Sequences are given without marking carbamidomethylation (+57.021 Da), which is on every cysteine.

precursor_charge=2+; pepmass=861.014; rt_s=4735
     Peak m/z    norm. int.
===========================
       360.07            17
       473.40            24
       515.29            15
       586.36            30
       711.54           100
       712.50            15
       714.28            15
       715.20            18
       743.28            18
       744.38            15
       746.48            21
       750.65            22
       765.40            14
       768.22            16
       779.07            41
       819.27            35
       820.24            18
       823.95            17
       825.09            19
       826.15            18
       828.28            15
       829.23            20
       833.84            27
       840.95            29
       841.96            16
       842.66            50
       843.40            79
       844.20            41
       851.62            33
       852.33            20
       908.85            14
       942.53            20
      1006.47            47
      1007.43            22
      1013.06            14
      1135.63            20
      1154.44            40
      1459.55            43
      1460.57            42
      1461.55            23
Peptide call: EGIPIGIVTAIAAPASIK (confidence 0.90)
Chemical formula: C79H137N19O23 | Theoretical neutral mass: 1720.0135 Da | Measured neutral mass: 1720.013 Da
Peaks accounted for: y5 at 515.29 | y6 at 586.36 | y15^2 at 711.54 | y16^2 at 768.22 | b8 at 779.07 | p-H2O^2 at 851.62 | y10 at 942.53 | b12 at 1135.63 | y12 at 1154.44

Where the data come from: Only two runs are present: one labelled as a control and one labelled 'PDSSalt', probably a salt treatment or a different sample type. Proteolysis: trypsin. Fragmentation used: CID. Fragments were measured at unit resolution, so match them within 0.5 m/z.